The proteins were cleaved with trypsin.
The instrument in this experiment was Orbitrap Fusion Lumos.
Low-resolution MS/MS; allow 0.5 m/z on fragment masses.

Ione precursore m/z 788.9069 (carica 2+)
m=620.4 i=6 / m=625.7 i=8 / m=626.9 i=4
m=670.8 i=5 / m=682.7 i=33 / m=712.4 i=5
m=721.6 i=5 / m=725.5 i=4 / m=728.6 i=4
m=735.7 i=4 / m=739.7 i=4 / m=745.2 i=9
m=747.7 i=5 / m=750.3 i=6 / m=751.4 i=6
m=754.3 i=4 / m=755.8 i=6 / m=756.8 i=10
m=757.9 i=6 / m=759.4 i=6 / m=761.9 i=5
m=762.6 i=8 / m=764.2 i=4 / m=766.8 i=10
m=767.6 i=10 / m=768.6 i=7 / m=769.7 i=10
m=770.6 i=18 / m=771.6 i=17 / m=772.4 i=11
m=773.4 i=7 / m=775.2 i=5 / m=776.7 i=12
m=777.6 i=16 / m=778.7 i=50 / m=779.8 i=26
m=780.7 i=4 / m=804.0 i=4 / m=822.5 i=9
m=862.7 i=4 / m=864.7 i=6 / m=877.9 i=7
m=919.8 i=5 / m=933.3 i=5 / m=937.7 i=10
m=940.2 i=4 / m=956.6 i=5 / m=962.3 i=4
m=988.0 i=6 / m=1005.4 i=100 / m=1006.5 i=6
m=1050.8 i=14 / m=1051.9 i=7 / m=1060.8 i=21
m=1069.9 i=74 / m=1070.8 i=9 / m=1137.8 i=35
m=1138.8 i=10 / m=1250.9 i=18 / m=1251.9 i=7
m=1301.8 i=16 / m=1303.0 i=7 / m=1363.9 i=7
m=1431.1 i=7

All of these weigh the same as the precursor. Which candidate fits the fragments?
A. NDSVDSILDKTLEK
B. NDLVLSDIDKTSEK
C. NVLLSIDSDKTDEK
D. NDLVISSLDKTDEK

NVLLSIDSDKTDEK, listed as C. Matching b and y ions: 2 for A, 2 for B, 13 for C and 4 for D.

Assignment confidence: 99%
Peak assignments:
| m/z | ion |
|---|---|
| 620.4 | y_5 |
| 682.7 | y_12^2 |
| 735.7 | y_6 |
| 755.8 | b_7 |
| 822.5 | y_7 |
| 937.7 | y_8 |
| 1050.8 | y_9 |
| 1051.9 | y_9 13C |
| 1137.8 | y_10 |
| 1138.8 | y_10 13C |
| 1250.9 | y_11 |
| 1251.9 | y_11 13C |
| 1301.8 | b_12 |
| 1303.0 | b_12 13C |
| 1363.9 | y_12 |
| 1431.1 | b_13 |